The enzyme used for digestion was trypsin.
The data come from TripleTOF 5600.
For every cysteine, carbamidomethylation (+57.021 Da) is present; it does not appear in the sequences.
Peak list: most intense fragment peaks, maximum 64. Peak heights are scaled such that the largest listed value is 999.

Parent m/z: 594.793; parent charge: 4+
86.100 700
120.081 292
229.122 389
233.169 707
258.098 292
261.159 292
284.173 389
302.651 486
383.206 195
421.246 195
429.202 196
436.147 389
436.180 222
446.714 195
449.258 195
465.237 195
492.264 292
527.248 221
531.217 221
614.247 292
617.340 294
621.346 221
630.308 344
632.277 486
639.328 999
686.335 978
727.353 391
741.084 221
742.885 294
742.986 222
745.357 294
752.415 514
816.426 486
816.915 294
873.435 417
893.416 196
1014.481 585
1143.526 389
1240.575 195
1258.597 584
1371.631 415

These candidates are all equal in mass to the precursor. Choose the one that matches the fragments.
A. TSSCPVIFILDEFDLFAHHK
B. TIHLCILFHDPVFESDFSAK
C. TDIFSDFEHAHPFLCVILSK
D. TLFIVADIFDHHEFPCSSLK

A. A count of matched b and y ions gives 11 for A, 0 for B, 0 for C and 0 for D.

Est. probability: 99%
Explained peaks:
120.081	imm(F)
261.159	IF internal
284.173	y2
436.147	b4
492.264	y4
632.277	b6
639.328	y5
686.335	y11^2+
727.353	b7-H2O
742.885	y12^2+
745.357	b7
752.415	y6
816.426	y13^2+
1240.575	y10-H2O
1258.597	y10